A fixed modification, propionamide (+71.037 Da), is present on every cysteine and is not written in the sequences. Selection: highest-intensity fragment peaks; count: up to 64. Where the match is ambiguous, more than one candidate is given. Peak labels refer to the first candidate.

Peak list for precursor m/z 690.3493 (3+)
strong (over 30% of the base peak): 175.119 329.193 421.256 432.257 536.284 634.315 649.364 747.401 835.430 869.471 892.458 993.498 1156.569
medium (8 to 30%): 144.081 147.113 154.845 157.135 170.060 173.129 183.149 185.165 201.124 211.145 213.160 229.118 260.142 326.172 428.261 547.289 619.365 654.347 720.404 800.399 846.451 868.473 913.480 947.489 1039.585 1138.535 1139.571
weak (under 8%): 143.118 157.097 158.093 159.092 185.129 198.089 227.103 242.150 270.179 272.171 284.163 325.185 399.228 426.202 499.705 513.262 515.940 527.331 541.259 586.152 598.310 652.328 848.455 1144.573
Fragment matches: 175.119 -> y1 +R | 421.256 -> y3 +FV | 536.284 -> y4 +D | 649.364 -> y5 +L | 325.185 -> y5^2 | 720.404 -> y6 +A | 835.430 -> y7 +S[Formyl] | 892.458 -> y8 +G | 993.498 -> y9 +T | 1156.569 -> y10 +Y | 260.142 -> b2 +MK | 800.399 -> b8 | 913.480 -> b9 +L | 158.093 -> y1-17 | 1138.535 -> y10-18 | 157.135 -> internal AL-28 | 183.149 -> internal PL-28 | 185.129 -> internal AL | 201.124 -> internal LD-28 | 211.145 -> internal PL | 229.118 -> internal LD | 326.172 -> internal PLD | 541.259 -> internal PLDGSA
Plausible peptides:
1) MKPLDGSALYTGS[Formyl]ALDFVR (90%)
Mods: formylation on S13
Molecular formula: C92H145N23O29S
Calculated monoisotopic mass: 2068.0299 Da
Bonds covered: 11 of 18
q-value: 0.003
Protein: Collagen alpha-3(VI) chain (COL6A3, P12111)
Order not shown by the fragments: M1-K2, P3-A8, F17-V18

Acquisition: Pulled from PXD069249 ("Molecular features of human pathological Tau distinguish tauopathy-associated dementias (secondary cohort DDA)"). Sample origin: Homo sapiens. Digestion: trypsin. Spectra were acquired by HCD fragmentation; the instrument was Q Exactive HF.